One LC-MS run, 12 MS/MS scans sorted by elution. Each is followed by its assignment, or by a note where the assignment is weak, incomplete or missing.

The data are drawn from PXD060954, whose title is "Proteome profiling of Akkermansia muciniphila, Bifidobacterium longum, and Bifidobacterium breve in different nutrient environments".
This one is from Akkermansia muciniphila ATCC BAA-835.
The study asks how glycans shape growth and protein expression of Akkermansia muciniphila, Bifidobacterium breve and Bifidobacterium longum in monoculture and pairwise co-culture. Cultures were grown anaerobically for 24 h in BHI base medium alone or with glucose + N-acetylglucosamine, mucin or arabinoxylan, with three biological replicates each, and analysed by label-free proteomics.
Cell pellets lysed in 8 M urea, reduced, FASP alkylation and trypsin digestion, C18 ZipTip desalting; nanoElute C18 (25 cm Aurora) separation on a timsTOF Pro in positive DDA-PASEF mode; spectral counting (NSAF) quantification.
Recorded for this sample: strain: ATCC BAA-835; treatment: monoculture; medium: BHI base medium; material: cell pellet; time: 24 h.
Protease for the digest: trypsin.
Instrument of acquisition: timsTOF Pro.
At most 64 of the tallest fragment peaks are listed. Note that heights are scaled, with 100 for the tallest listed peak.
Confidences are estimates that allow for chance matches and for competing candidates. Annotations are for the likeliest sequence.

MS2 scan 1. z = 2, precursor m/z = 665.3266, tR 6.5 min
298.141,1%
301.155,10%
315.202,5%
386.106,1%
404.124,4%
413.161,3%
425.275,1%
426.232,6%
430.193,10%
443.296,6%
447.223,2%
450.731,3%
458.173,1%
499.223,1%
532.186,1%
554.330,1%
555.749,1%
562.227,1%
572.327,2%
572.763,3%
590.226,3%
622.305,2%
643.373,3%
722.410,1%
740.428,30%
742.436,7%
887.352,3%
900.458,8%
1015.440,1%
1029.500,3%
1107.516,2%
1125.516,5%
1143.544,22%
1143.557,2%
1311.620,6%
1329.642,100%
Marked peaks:
- 315.20: y3
- 443.30: y4
- 643.37: y6
- 740.43: y7
- 900.46: y8
- 450.73: y8 2+
- 1029.50: y9
- 1143.54: y10
- 301.16: b3
- 430.19: b4
- 590.23: b5
- 887.35: b8
- 1015.44: b9
- 554.33: y5-H2O
- 722.41: y7-H2O
- 1125.52: y10-H2O
- 413.16: b4-NH3
- 499.22: b9-H2O 2+
- 562.23: a5
- 1329.64: prec
- 298.14: internal PAE
- 404.12: internal NEC[+57.0215]
- 426.23: internal PAEK
- 458.17: internal EC[+57.0215]PA
Peptide call: SVNEC[+57.0215]PAEKPAK
Est. probability: 99%
Formula: C55H92N16O20S | Theoretical neutral mass: 1328.6395 Da | Precursor mass error: -0.6 ppm | Protein: Peptidase M42 family protein (Amuc_0867, B2UQG5) | Neutral mass: 1328.639 Da | Termini: one end was not made by the enzyme | Order not shown by the fragments: S1-V2, A7-E8, P10-K12

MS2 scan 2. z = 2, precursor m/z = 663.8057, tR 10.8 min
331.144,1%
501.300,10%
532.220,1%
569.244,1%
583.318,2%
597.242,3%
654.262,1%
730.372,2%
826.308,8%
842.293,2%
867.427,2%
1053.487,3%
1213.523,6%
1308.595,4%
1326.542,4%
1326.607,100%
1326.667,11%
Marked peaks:
- 501.30: y5
- 730.37: y8
- 867.43: y9
- 1053.49: y11
- 1213.52: y12
- 331.14: b3
- 597.24: b5
- 654.26: b6
- 826.31: b8
- 532.22: b11-H2O 2+
- 569.24: a5
- 1326.61: prec
Peptide call: IC[+57.0215]GEHGGDPASVK
Est. probability: 99%
Formula: C54H87N17O20S | Theoretical neutral mass: 1325.6034 Da | Precursor mass error: -4.9 ppm | Protein: Pyruvate, phosphate dikinase (Amuc_1974, B2UNS1) | Neutral mass: 1325.597 Da | Termini: one end was not made by the enzyme | Order not shown by the fragments: G7-D8, P9-K13

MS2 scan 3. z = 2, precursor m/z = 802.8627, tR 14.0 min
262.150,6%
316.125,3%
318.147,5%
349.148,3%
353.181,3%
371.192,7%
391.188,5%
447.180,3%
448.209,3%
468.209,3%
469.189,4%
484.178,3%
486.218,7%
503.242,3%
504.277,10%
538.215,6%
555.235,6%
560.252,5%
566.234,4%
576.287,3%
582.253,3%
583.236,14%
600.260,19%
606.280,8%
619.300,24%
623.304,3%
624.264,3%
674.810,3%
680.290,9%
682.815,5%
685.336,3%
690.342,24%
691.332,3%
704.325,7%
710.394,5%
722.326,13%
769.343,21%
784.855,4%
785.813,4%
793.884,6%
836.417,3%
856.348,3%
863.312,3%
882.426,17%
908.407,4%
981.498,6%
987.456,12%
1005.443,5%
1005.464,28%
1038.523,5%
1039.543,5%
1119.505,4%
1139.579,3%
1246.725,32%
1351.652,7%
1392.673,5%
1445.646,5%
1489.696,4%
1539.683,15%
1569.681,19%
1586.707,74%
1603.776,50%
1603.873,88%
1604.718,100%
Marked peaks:
- 262.15: y2
- 391.19: y3
- 504.28: y4
- 619.30: y5
- 690.34: y6
- 908.41: y7
- 1005.46: y8
- 503.24: y8 2+
- 1119.51: y9
- 560.25: y9 2+
- 371.19: b3
- 486.22: b4
- 600.26: b5
- 987.46: y8-H2O
- 353.18: b3-H2O
- 468.21: b4-H2O
- 469.19: b4-NH3
- 582.25: b5-H2O
- 583.24: b5-NH3
- 680.29: b6-NH3
- 1604.72: prec
Peptide call: QLEDNPW[+31.9898]ADIESR
Est. probability: 85%
Formula: C67H101N19O27 | Theoretical neutral mass: 1603.7114 Da | Precursor mass error: -0.4 ppm | Protein: 30S ribosomal protein S1 (Amuc_0247, B2UME1) | Neutral mass: 1603.711 Da | Order not shown by the fragments: Q1-E3, S12-R13

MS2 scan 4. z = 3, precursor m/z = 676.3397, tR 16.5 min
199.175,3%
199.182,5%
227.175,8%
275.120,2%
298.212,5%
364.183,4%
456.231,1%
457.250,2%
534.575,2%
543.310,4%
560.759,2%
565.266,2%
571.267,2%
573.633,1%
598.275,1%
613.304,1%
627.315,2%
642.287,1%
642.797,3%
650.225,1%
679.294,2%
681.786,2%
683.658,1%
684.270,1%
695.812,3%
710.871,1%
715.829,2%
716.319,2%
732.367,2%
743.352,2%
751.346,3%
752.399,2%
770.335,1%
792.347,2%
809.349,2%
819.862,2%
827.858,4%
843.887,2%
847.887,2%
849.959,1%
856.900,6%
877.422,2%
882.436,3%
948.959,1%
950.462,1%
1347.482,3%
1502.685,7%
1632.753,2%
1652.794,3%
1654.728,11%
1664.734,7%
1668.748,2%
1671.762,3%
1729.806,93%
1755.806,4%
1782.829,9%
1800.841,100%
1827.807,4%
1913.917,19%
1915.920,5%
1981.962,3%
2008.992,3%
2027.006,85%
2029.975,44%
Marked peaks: no ion series assigned
Peptide call: unidentified
Neutral mass: 2025.997 Da

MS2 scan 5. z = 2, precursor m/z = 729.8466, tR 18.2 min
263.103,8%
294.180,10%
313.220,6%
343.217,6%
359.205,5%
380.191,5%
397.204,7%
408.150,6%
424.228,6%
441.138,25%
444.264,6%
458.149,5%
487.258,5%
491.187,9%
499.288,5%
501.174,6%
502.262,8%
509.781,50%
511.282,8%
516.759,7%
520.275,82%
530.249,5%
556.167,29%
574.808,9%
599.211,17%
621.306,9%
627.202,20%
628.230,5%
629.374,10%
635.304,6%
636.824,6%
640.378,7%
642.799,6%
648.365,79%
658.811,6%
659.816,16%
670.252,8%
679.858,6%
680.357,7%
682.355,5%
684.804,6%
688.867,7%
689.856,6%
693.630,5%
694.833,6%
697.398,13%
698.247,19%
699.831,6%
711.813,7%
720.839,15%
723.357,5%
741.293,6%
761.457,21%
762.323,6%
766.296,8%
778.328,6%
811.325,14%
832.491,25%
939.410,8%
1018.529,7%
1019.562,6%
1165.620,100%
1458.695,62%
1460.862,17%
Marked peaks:
- 294.18: y2
- 520.28: y4
- 648.37: y5
- 761.46: y6
- 832.49: y7
- 509.78: y9 2+
- 1165.62: y10
- 658.81: y11 2+
- 441.14: b4
- 627.20: b6
- 698.25: b7
- 811.33: b8
- 939.41: b9
- 502.26: y4-H2O
- 574.81: y10-NH3 2+
- 599.21: a6
- 670.25: a7
- 720.84: prec-H2O 2+
- 1458.70: prec
- 313.22: internal ALK
Peptide call: AAC[+47.9847]FGEALKPEFK
Est. probability: 90%
Formula: C65H99N15O21S | Theoretical neutral mass: 1457.6861 Da | Precursor mass error: -5.1 ppm | Protein: Serine hydroxymethyltransferase (glyA, B2UM06) | Neutral mass: 1457.679 Da | Order not shown by the fragments: G5-E6, P10-E11, F12-K13

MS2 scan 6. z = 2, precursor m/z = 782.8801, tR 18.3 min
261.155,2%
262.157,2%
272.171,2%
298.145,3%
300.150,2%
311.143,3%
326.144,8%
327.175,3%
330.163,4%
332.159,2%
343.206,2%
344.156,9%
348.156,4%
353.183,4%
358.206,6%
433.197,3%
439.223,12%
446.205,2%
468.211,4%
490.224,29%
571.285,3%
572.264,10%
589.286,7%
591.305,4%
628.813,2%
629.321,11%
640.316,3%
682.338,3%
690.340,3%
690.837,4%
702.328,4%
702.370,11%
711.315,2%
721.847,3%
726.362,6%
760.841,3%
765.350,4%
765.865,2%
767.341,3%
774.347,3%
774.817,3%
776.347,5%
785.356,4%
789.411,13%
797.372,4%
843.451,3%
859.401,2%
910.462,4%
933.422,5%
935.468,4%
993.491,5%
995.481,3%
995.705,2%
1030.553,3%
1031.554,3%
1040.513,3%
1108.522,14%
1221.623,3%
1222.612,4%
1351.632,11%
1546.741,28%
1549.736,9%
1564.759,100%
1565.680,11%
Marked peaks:
- 261.16: y2
- 433.20: y4
- 490.22: y5
- 589.29: y6
- 702.37: y7
- 789.41: y8
- 993.49: y10
- 1108.52: y11
- 1221.62: y12
- 690.34: y14 2+
- 344.16: b4
- 572.26: b6
- 776.35: b8
- 571.29: y6-H2O
- 326.14: b4-H2O
- 439.22: b5-H2O
- 1564.76: prec
- 330.16: internal TIN[+0.9840]
- 690.84: y14 2+ isotope
Peptide call: NAGTIN[+0.9840]GFSLVGDGNK
Est. probability: 99%
Formula: C66H105N19O25 | Theoretical neutral mass: 1563.7529 Da | Precursor mass error: -4.6 ppm | Protein: Outer membrane autotransporter barrel domain protein (Amuc_0584, B2UPE4) | Neutral mass: 1563.746 Da | Order not shown by the fragments: N1-A2, G3-T4, G7-F8, D13-G14, N15-K16

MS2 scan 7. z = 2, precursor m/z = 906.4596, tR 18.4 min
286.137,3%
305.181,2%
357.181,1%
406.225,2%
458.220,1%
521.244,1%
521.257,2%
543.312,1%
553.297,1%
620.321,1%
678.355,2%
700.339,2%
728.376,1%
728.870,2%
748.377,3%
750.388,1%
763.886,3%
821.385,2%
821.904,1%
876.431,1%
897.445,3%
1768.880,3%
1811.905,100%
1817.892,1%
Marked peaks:
- 305.18: y3
- 406.23: y4
- 521.26: y5
- 620.32: y6
- 748.38: y7
- 728.38: y13 2+
- 763.89: y14 2+
- 821.39: y15 2+
- 286.14: b3
- 357.18: b4
- 458.22: b5
- 700.34: b7
- 553.30: b6-H2O
- 897.45: prec-H2O 2+
- 1811.91: prec
Peptide call: AVDATLENLHQVDTTGK
Est. probability: 99%
Formula: C76H126N22O29 | Theoretical neutral mass: 1810.9061 Da | Precursor mass error: -0.8 ppm | Protein: Pyruvate flavodoxin/ferredoxin oxidoreductase domain protein (Amuc_0799, B2UQ98) | Neutral mass: 1810.905 Da | Termini: one end was not made by the enzyme | Order not shown by the fragments: A1-V2, L6-E7, N8-H10, T15-K17

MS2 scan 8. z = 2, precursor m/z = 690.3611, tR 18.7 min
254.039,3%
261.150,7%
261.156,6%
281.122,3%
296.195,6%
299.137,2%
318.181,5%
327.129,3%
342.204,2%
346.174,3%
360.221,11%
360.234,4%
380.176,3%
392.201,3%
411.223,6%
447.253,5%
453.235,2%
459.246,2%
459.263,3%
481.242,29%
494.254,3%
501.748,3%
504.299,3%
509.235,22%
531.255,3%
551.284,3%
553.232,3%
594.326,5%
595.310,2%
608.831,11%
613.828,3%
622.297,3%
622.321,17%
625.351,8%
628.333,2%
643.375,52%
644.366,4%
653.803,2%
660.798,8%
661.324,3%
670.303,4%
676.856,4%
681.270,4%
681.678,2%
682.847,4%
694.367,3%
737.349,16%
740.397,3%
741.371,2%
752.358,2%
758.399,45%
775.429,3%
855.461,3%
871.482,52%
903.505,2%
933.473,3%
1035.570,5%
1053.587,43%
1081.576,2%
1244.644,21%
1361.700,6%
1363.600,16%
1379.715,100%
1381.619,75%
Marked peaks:
- 261.16: y2
- 360.22: y3
- 447.25: y4
- 643.38: y6
- 758.40: y7
- 871.48: y8
- 1053.59: y10
- 608.83: y11 2+
- 327.13: b2
- 509.24: b4
- 622.32: b5
- 737.35: b6
- 933.47: b8
- 625.35: y6-H2O
- 740.40: y7-H2O
- 741.37: y7-NH3
- 1035.57: y10-H2O
- 299.14: a2
- 481.24: a4
- 594.33: a5
- 1379.72: prec
- 296.20: internal S[-18.0106]II
- 346.17: internal YS[-18.0106]I
- 411.22: internal S[-18.0106]IID
Peptide call: YYS[-18.0106]IIDPVSVNK
Est. probability: 90%
Formula: C65H98N14O19 | Theoretical neutral mass: 1378.7133 Da | Precursor mass error: -4.1 ppm | Protein: Multifunctional fusion protein (msrB, B2UQK3) | Neutral mass: 1378.708 Da | Order not shown by the fragments: S3-I4, P7-V8, N11-K12

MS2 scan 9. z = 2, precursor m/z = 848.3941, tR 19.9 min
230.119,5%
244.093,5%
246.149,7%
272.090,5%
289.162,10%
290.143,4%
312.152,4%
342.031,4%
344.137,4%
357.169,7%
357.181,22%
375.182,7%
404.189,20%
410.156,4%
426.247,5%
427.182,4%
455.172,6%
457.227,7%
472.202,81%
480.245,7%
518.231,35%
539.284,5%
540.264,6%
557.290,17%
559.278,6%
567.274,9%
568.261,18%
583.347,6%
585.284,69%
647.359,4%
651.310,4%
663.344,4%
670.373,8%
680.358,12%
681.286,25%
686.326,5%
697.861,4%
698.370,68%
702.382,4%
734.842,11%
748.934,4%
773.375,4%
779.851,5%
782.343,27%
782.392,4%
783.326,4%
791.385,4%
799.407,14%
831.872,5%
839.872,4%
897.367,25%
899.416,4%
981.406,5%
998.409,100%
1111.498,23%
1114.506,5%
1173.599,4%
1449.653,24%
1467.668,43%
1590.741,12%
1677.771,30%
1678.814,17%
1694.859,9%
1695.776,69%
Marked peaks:
- 289.16: y2
- 404.19: y3
- 518.23: y4
- 681.29: y5
- 782.34: y6
- 897.37: y7
- 998.41: y8
- 1111.50: y9
- 1467.67: y12
- 357.18: b3
- 472.20: b4
- 585.28: b5
- 698.37: b6
- 799.41: b7
- 1449.65: y12-H2O
- 455.17: b4-NH3
- 567.27: b5-H2O
- 568.26: b5-NH3
- 680.36: b6-H2O
- 782.39: b7-NH3
- 557.29: a5
- 670.37: a6
- 839.87: prec-NH3 2+
- 1695.78: prec
- 244.09: internal QD
Peptide call: DLQDLLTDTYNN[+0.9840]NR
Est. probability: 60%
Next best: DLQDLLTDTYNNN[+0.9840]R, probability 35%
Same sequence; the site is what is uncertain.
Protein: RND efflux system, outer membrane lipoprotein, NodT family (Amuc_2043, B2UP82) | Neutral mass: 1694.774 Da

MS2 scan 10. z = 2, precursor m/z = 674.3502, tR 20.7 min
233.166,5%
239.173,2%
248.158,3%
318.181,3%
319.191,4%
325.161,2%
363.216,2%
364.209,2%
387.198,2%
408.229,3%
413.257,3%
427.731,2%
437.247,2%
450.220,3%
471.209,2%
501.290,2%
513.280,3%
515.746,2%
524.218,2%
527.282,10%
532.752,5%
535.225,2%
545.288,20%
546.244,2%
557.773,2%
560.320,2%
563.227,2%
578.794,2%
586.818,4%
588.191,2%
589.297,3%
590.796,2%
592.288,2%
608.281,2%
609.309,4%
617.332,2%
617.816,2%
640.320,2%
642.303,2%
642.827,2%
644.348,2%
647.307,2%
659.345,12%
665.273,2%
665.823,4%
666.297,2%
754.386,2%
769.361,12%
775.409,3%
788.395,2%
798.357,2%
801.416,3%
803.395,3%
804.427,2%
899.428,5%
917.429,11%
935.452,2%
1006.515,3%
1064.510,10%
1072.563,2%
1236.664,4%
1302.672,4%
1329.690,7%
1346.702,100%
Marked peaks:
- 248.16: y2
- 319.19: y3
- 545.29: y5
- 642.30: y6
- 917.43: y8
- 1064.51: y9
- 532.75: y9 2+
- 589.30: y10 2+
- 617.82: y11 2+
- 803.40: b7
- 527.28: y5-H2O
- 899.43: y8-H2O
- 450.22: y8-H2O 2+
- 413.26: b4-H2O
- 560.32: b5-H2O
- 775.41: a7
- 665.82: prec-NH3 2+
- 318.18: internal GLF
Peptide call: IGLFFQN[-17.0265]PEATK
Est. probability: 55%
Next best: IGLFFQ[-17.0265]NPEATK, probability 20%
Same sequence; the site is what is uncertain.
Neutral mass: 1346.686 Da

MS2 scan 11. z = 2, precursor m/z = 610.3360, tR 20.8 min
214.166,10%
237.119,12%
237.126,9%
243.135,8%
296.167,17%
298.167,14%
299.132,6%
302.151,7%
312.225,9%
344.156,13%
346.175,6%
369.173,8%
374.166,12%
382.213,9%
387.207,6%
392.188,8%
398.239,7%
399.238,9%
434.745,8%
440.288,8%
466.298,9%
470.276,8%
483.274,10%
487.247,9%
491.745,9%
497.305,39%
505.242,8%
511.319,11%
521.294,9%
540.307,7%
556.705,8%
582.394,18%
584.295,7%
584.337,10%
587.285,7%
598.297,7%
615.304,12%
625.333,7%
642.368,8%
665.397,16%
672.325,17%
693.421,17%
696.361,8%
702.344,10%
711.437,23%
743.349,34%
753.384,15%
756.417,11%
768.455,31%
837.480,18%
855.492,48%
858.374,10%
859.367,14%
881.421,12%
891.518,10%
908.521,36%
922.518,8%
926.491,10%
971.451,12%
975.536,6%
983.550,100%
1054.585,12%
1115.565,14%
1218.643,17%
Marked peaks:
- 237.13: y2
- 312.23: b3
- 440.29: b4
- 497.31: b5
- 711.44: b7
- 768.46: b8
- 855.49: b9
- 983.55: b11
- 1054.59: b12
- 693.42: b7-H2O
- 837.48: b9-H2O
- 908.52: b10-H2O
- 398.24: internal VQGI
Peptide call: LVVQGITGSAGAF
Est. probability: 99%
Formula: C55H90N14O17 | Theoretical neutral mass: 1218.6608 Da | Precursor mass error: -2.8 ppm | Protein: Succinate--CoA ligase [ADP-forming] subunit alpha (sucD, B2UMH4) | Neutral mass: 1218.657 Da | Termini: one end was not made by the enzyme | Order not shown by the fragments: L1-V3, I6-T7, A10-G11

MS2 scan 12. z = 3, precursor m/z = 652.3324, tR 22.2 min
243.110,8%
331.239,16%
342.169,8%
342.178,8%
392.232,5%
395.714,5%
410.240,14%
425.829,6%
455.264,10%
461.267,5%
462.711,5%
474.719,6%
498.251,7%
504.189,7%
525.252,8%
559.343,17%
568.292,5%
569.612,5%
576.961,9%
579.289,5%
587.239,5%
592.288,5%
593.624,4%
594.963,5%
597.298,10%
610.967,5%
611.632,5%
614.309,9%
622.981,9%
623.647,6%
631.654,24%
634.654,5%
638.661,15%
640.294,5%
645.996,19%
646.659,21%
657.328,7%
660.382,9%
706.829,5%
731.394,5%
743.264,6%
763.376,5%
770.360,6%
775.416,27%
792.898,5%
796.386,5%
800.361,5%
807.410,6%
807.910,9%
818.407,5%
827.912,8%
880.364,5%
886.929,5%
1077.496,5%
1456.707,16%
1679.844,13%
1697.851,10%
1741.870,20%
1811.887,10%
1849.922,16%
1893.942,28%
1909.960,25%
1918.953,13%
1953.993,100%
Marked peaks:
- 331.24: y3
- 559.34: y5
- 660.38: y6
- 775.42: y7
- 807.41: y15 2+
- 1741.87: y16
- 342.18: b3
- 455.26: b4
- 646.66: prec-NH3 3+
- 807.91: y15 2+ isotope
Peptide call: VNQIGSLTETLDTVELAK, carrying an aluminium ion in place of three protons (+23.958 Da) at an undetermined site
Est. probability: 40%
Neutral mass: 1953.975 Da